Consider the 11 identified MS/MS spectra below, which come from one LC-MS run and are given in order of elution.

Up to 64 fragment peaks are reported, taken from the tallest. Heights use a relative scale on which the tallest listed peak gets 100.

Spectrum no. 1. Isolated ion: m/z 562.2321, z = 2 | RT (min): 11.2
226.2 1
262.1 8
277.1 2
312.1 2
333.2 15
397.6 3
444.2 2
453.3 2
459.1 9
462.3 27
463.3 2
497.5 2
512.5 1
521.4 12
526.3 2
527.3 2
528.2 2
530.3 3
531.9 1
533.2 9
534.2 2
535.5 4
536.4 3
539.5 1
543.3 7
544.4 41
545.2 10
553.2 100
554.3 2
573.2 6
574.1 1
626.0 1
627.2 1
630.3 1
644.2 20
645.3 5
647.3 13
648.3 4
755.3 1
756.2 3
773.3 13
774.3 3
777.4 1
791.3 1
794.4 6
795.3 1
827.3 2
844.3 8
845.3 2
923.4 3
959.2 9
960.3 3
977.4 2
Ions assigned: 262.1 is y2, 312.1 is b3-H2O, 333.2 is y3, 397.6 is y7^2, 453.3 is y8-H2O^2, 459.1 is b4-H2O, 462.3 is y4, 463.3 is y4 iso1, 533.2 is y5, 534.2 is y5 iso1, 553.2 is precursor-H2O^2, 573.2 is b5-H2O, 644.2 is b6-H2O, 647.3 is y6, 648.3 is y6 iso1, 773.3 is b7-H2O, 794.4 is y7, 795.3 is y7 iso1, 844.3 is b8-H2O, 923.4 is y8, 959.2 is b9-H2O
Possible peptides:
* EAEM(+15.99)NAEADK	99%
Modifications: oxidation on M4
Theoretical neutral mass: 1122.4499 Da
Error: -0.2 ppm

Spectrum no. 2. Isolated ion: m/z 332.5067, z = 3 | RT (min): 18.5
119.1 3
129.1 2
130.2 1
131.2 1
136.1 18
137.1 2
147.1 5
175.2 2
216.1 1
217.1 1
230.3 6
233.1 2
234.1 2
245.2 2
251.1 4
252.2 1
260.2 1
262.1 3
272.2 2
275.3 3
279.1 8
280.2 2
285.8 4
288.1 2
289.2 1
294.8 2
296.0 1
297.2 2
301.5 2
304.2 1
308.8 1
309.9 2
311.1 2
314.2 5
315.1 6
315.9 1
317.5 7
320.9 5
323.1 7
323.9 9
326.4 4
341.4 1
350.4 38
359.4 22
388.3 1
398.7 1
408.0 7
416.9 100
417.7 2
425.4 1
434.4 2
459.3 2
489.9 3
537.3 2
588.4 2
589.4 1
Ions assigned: 136.1 is imm. Y, 147.1 is y1, 230.3 is y4^2, 251.1 is a2, 275.3 is y2, 279.1 is b2, 294.8 is y5^2, 350.4 is y6-H2O^2, 359.4 is y6^2, 416.9 is y7^2, 459.3 is y4, 537.3 is b4, 588.4 is y5, 589.4 is y5 iso1
Possible peptides:
* YDEEAIKK	99%
Modifications: none
Theoretical neutral mass: 994.4971 Da
Error: +1.1 ppm

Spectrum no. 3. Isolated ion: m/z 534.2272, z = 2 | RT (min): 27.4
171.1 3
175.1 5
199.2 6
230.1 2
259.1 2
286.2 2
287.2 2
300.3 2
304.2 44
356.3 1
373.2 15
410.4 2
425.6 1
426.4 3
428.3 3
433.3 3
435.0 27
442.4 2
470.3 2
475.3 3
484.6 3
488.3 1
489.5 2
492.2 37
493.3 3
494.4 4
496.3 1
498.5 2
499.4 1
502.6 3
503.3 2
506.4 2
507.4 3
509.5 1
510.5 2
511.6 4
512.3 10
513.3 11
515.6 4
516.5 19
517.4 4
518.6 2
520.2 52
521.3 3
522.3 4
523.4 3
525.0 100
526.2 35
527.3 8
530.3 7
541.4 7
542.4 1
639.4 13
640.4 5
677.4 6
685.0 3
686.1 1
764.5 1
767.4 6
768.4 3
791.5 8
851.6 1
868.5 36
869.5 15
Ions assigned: 175.1 is y1, 259.1 is b2-H2O, 304.2 is y2, 373.2 is b3-H2O, 433.3 is y3, 512.3 is y4-H2O, 513.3 is y4-NH3, 520.2 is b4-H2O, 525.0 is precursor-H2O^2, 530.3 is y4, 677.4 is y5, 791.5 is y6
Possible peptides:
* EM(+15.99)NFPEER	99%
Modifications: oxidation on M2
Theoretical neutral mass: 1066.4390 Da
Error: +0.8 ppm

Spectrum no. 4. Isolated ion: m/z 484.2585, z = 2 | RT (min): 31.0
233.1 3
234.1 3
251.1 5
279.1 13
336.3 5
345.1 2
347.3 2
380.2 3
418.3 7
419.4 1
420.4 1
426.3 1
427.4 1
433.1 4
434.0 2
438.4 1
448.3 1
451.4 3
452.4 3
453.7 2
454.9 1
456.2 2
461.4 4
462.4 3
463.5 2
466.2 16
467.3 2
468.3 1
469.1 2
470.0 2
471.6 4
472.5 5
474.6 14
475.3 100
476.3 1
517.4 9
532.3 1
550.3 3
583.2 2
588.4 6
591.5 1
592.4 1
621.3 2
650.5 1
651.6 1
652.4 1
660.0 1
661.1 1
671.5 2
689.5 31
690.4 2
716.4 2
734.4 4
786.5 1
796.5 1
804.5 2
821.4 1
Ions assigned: 251.1 is a2, 279.1 is b2, 380.2 is b3, 418.3 is y4, 419.4 is y4 iso1, 433.1 is b4-H2O, 434.0 is b4-H2O iso1, 475.3 is precursor-H2O^2, 517.4 is y5, 550.3 is b5, 588.4 is y6, 671.5 is y7-H2O, 689.5 is y7, 690.4 is y7 iso1, 734.4 is b7, 804.5 is y8
Possible peptides:
* YDTAVAISK	99%
Modifications: none
Theoretical neutral mass: 966.5022 Da
Error: +0.2 ppm

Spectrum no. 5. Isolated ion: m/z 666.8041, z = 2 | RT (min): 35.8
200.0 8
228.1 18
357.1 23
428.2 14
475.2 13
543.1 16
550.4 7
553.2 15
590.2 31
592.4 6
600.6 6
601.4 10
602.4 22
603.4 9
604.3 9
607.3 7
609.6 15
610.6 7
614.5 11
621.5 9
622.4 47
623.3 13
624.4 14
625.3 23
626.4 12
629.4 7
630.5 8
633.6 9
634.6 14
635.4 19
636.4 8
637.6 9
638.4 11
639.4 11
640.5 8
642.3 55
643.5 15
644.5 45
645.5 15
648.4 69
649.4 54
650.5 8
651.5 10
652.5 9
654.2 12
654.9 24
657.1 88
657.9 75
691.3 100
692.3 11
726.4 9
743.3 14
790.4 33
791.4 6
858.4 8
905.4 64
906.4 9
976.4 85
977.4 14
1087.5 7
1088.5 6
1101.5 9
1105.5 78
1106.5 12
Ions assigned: 200.0 is a2, 228.1 is b2, 357.1 is b3, 428.2 is b4, 475.2 is y4, 543.1 is b5, 553.2 is y10^2, 590.2 is y5, 624.4 is b6-H2O, 625.3 is b6-NH3, 626.4 is b6-NH3 iso1, 642.3 is b6, 691.3 is y6, 692.3 is y6 iso1, 726.4 is b7-NH3, 743.3 is b7, 790.4 is y7, 791.4 is y7 iso1, 858.4 is b8, 905.4 is y8, 906.4 is y8 iso1, 976.4 is y9, 977.4 is y9 iso1, 1087.5 is y10-H2O, 1101.5 is b10, 1105.5 is y10, 1106.5 is y10 iso1
Possible peptides:
* NLEADVTDDQGR	99%
Modifications: none
Theoretical neutral mass: 1331.5953 Da
Error: -1.3 ppm

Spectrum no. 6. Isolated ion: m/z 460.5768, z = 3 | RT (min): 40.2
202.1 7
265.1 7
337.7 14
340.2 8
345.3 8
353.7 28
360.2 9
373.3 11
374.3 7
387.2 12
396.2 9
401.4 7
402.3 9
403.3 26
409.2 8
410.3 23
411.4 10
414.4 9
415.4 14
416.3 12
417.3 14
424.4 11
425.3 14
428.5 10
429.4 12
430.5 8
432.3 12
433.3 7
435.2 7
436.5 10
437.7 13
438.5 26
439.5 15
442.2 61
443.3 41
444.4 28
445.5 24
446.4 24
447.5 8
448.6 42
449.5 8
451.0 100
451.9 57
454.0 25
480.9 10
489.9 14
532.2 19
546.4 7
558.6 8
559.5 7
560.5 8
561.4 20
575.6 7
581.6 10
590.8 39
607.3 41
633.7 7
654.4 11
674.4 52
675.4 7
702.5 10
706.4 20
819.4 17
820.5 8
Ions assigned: 265.1 is b2, 337.7 is y6^2, 353.7 is b6^2, 387.2 is y7^2, 401.4 is b7-H2O^2, 410.3 is b7^2, 451.0 is b8-H2O^2, 558.6 is y10^2, 560.5 is b10^2, 561.4 is y5, 607.3 is b5, 674.4 is y6, 675.4 is y6 iso1, 706.4 is b6, 819.4 is b7, 820.5 is b7 iso1
Possible peptides:
* YTDNIVIVNSNK	90%
Modifications: none
Theoretical neutral mass: 1378.7092 Da
Error: -0.5 ppm

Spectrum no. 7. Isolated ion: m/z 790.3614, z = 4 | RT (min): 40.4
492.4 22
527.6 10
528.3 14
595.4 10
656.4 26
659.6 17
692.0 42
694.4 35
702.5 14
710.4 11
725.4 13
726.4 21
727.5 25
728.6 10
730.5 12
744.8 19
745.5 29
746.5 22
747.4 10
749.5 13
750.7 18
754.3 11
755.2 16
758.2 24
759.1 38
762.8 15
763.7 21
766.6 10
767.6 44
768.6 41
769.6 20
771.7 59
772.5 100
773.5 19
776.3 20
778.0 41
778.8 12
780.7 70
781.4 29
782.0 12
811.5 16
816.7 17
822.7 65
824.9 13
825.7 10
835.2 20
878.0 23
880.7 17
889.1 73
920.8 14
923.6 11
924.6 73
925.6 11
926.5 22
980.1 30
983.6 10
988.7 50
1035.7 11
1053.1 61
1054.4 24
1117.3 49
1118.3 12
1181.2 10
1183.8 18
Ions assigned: 528.3 is b5, 595.4 is y5, 656.4 is b6, 694.4 is y6, 710.4 is b7-NH3 or y13^2, 727.5 is b7, 728.6 is b7 iso1, 767.6 is y14^2, 781.4 is b8-NH3, 824.9 is y15^2, 889.1 is y16^2, 924.6 is y17^2, 926.5 is b9, 983.6 is b10, 988.7 is y18^2, 1053.1 is y19^2, 1054.4 is b11, 1117.3 is y21^2, 1181.2 is y22^2, 1183.8 is b23^2 or b12
Possible peptides:
* AAQEQQAAQGAEQAQDNGPKDDNVVDADFK	99%
Modifications: none
Theoretical neutral mass: 3157.4184 Da
Error: -0.6 ppm

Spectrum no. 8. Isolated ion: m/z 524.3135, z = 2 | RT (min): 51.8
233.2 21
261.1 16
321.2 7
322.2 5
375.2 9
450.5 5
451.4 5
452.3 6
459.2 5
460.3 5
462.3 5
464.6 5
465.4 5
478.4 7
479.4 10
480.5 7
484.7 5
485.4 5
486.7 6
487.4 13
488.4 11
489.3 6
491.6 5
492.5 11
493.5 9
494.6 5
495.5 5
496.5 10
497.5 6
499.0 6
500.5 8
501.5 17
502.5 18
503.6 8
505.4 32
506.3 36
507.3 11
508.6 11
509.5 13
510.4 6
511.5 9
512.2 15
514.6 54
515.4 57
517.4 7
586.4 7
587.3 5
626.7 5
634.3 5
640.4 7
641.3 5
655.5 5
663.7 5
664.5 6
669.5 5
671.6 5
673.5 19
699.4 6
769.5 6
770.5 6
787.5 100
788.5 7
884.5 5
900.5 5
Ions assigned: 233.2 is a2, 261.1 is b2, 375.2 is b3, 462.3 is b4, 487.4 is y4, 515.4 is precursor-H2O^2, 586.4 is y5, 655.5 is y6-H2O, 673.5 is y6, 769.5 is y7-H2O, 787.5 is y7, 884.5 is b8-NH3, 900.5 is y8
Possible peptides:
* FLNSVNLIK	99%
Modifications: none
Theoretical neutral mass: 1046.6124 Da
Error: +0.0 ppm

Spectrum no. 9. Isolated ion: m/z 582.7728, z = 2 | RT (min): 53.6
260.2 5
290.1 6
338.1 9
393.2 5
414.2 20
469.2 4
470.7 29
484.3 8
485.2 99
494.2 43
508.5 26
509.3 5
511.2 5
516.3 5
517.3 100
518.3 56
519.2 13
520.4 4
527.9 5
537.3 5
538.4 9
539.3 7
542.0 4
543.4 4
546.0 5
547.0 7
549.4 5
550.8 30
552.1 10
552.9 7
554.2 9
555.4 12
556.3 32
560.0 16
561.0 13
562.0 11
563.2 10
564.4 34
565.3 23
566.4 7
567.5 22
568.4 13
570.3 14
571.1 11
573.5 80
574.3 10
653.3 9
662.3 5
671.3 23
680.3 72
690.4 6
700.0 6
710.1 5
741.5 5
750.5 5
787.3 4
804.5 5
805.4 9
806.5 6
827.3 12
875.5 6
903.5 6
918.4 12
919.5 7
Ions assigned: 290.1 is y2, 338.1 is b3, 414.2 is y7^2, 470.7 is y8^2, 485.2 is b4, 494.2 is y4, 573.5 is precursor-H2O^2, 653.3 is b6-H2O, 662.3 is y6-H2O, 671.3 is b6, 680.3 is y6, 827.3 is y7, 875.5 is b8
Possible peptides:
* (-17.03)-QLLM(+15.99)VSGM(+15.99)DR	99%
Modifications: cyclisation to pyroglutamate on the N-terminus, oxidation on M4 and oxidation on M8
Theoretical neutral mass: 1163.5315 Da
Error: -0.4 ppm

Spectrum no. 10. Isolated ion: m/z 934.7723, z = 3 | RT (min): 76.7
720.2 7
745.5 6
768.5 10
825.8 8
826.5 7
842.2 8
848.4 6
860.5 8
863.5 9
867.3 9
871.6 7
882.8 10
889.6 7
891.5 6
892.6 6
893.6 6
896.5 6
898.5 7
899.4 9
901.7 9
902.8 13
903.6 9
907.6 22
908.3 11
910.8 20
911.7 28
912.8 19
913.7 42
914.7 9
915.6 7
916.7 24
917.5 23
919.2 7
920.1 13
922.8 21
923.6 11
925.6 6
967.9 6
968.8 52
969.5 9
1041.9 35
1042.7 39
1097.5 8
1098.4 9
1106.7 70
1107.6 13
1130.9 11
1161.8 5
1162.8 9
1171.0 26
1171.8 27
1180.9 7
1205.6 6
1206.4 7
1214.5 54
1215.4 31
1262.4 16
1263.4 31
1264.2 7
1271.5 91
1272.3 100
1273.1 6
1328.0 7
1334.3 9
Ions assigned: 745.5 is y6, 768.5 is y14^2, 825.8 is y15^2, 882.8 is y16^2, 898.5 is y8-NH3, 910.8 is y17^2, 967.9 is y18^2, 1041.9 is y19^2, 1171.0 is y21^2, 1214.5 is y22^2, 1271.5 is y23^2
Possible peptides:
* M(+15.99)IDSEEFNGLDASEGFEGIIDKLEK	99%
Modifications: oxidation on M1
Theoretical neutral mass: 2801.2953 Da
Error: -0.1 ppm

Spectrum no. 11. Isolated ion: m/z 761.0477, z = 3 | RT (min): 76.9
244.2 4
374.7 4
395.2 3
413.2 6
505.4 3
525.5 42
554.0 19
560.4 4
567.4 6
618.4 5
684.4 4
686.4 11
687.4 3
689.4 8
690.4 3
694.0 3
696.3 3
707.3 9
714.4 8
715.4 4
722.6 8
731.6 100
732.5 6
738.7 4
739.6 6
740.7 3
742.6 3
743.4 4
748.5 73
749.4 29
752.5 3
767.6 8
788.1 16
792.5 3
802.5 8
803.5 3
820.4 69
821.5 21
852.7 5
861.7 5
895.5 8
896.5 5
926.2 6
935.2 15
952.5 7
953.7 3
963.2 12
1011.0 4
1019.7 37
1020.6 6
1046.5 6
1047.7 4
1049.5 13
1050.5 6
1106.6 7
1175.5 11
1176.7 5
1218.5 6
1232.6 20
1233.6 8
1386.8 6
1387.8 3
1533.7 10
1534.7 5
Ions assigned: 244.2 is y2, 374.7 is y6^2, 395.2 is b4-H2O, 413.2 is b4, 525.5 is y9^2, 554.0 is y10^2, 560.4 is b5, 618.4 is y11^2, 689.4 is b6-H2O, 690.4 is b6-H2O iso1, 694.0 is b13^2, 707.3 is b6, 731.6 is y13^2, 748.5 is y6, 749.4 is y6 iso1, 767.6 is b14^2, 788.1 is y14^2, 802.5 is b7-H2O, 803.5 is b7-H2O iso1, 820.4 is b7, 821.5 is b7 iso1, 861.7 is y15^2, 895.5 is y7, 896.5 is y7 iso1, 935.2 is y16^2, 952.5 is y8, 953.7 is y8 iso1, 963.2 is b17^2, 1019.7 is b18^2, 1046.5 is b9, 1047.7 is b9 iso1, 1049.5 is y9, 1050.5 is y9 iso1, 1106.6 is y10, 1175.5 is b10, 1176.7 is b10 iso1, 1218.5 is y11-NH3, 1232.6 is b11, 1233.6 is b11 iso1, 1386.8 is b13, 1387.8 is b13 iso1, 1533.7 is b14, 1534.7 is b14 iso1
Possible peptides:
* ELGLFM(+15.99)IPEEGPGFPM(+15.99)FLPK	99%
Modifications: oxidation on M6 and oxidation on M16
Theoretical neutral mass: 2280.1211 Da
Error: +0.1 ppm

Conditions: Taxon: Clostridioides difficile 630. Cytosolic protein from sonicated cells, 14N sample mixed 1:1 with 15N heavy standard, SDS-PAGE with 10 gel slices, in-gel trypsin digestion, iRT peptides; nanoLC C18 80 min gradient, LTQ Orbitrap Velos Pro, top-20 DDA. Sample conditions: strain: 630Δerm; material: cells; extract: cytosolic protein fraction; medium: brain heart infusion (BHI) complex medium; time: early stationary phase; internal standard: 15N-labelled cells grown on 15N-CDCM. enzyme=trypsin. The instrument in this experiment was LTQ Orbitrap Velos; ions were fragmented by CID. Expect fragment mass errors of up to 0.5 m/z.